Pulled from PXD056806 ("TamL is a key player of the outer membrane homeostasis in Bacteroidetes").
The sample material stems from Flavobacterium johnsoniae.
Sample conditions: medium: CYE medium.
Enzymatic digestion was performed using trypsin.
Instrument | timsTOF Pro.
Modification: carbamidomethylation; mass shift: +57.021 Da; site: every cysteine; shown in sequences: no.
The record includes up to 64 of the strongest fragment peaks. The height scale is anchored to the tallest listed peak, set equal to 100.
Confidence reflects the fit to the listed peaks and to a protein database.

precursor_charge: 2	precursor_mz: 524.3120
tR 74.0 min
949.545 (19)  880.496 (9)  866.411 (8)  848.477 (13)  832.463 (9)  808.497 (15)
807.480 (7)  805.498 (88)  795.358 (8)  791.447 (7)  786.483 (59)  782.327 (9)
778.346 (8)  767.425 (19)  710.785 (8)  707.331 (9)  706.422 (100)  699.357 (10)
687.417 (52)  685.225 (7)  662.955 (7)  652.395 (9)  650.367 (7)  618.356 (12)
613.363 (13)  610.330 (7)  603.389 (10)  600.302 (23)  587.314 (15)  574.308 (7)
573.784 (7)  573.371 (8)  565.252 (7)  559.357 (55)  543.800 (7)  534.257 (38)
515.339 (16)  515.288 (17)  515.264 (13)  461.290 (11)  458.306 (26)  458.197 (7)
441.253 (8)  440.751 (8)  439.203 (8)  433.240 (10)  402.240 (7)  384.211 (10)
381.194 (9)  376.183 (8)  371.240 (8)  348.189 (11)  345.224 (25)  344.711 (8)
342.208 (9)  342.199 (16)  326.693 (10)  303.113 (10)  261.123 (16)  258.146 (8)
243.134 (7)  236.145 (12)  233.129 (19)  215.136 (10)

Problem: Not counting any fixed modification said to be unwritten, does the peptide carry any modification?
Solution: Modifications to report: none.

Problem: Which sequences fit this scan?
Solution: EIVFTLIGR
P(correct): 0.99

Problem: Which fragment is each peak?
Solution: 215.14 (a2), 243.13 (b2), 342.20 (b3), 344.71 (y6-H2O++), 345.22 (y3), 348.19 (int. VFT), 458.31 (y4), 559.36 (y5), 706.42 (y6), 805.50 (y7)